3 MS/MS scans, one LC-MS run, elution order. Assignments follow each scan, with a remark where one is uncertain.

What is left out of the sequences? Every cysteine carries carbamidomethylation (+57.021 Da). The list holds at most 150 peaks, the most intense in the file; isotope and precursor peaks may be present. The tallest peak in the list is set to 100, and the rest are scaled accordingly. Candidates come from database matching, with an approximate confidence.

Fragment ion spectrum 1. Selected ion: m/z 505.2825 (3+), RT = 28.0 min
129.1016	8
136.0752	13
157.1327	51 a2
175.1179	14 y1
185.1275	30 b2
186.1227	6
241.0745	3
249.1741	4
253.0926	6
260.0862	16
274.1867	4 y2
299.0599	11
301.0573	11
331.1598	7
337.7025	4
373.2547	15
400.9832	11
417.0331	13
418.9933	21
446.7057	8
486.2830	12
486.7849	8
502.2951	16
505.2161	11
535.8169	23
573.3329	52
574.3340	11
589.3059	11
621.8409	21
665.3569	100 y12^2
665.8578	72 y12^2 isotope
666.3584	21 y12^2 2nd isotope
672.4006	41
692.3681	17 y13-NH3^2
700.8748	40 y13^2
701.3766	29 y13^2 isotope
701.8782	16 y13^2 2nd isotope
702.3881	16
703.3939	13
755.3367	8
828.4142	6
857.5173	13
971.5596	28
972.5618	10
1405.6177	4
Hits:
* IALARAEADLDTVR (0.75)
Precursor neutral mass: 1512.826 Da

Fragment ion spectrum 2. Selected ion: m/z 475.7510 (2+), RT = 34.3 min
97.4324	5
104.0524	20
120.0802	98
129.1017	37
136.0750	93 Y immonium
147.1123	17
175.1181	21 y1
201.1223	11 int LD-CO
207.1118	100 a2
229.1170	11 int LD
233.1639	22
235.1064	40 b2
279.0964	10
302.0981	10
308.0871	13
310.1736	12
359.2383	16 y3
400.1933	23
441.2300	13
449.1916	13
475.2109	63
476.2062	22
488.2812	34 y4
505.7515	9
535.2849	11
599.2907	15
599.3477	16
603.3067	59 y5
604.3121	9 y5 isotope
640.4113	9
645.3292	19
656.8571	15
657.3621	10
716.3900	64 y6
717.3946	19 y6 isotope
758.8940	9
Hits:
* AYLDELAR (0.90)
Matched intensity: 49%
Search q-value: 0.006
Precursor neutral mass: 949.487 Da
Order not fixed by the main ion series: A1-Y2, L6-A7

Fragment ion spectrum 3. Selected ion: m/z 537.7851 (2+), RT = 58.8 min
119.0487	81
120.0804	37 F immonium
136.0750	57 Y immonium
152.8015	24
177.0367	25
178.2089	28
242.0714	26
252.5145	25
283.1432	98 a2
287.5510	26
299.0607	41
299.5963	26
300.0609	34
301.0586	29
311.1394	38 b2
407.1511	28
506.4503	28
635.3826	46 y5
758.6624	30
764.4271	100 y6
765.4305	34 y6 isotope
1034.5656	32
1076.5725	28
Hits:
* YFELLSFR (0.45)
Precursor neutral mass: 1073.556 Da

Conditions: Enzyme: trypsin. These are HCD spectra acquired on Orbitrap Fusion Lumos.